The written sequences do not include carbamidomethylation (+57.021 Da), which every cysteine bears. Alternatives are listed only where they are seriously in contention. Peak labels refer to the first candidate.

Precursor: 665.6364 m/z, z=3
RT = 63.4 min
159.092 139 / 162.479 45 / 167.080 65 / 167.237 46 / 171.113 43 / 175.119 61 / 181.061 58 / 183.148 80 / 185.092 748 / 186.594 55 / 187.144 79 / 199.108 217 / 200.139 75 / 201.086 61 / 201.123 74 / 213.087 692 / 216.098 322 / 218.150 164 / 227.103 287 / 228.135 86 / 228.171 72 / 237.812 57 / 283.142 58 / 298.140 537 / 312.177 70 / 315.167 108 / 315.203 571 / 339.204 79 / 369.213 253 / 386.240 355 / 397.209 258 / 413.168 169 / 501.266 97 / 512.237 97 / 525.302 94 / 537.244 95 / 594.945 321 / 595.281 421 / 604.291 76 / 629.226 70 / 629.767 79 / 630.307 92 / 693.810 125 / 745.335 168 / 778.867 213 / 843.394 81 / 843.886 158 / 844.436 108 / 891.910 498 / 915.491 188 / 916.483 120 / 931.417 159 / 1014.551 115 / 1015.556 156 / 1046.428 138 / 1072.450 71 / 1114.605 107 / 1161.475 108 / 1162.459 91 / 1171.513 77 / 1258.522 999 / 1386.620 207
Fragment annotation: 218.150 y2, 315.203 y3, 386.240 y4, 501.266 y5, 630.307 y6, 745.335 y7, 931.417 y8, 1046.428 y9, 1161.475 y10, 1258.522 y11, 629.767 y11^2, 1386.620 y12, 693.810 y12^2, 778.867 y14^2, 843.394 y15^2, 891.910 y16^2, 594.945 y16^3, 213.087 b2, 200.139 y2-H2O, 201.123 y2-NH3, 369.213 y4-NH3, 185.092 a2, 171.113 int(AV), 199.108 int(PE-CO), 201.086 int(EA), 227.103 int(PE), 228.171 int(VK), 298.140 int(PEA), 397.209 int(PEAV), 413.168 int(DPEA), 525.302 int(PEAVK), 159.092 immonium W, 595.281 y16^3 13C
Interpretation: PDPEAVKPDDWDEDAPAK
Match probability: 0.99
Modified residues: none
Mass error: -1.6 ppm
Bonds covered: 14 of 17
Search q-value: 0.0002
Species: Homo sapiens
Precursor neutral mass: 1993.887 Da
Order taken from the database: P1-D2, A5-V6, A17-K18

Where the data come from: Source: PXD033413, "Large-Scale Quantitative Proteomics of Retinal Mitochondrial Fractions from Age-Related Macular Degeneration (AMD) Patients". The sample derives from Homo sapiens. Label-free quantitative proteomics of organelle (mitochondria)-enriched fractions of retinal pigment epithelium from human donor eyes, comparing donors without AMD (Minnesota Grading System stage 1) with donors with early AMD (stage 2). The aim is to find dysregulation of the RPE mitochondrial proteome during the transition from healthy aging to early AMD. Recorded for this sample: material: retinal pigment epithelium, organelle-enriched fraction; clinical group: no AMD (Minnesota Grading System stage 1). Cleavage enzyme: trypsin. Instrument for these spectra: Orbitrap Fusion Lumos.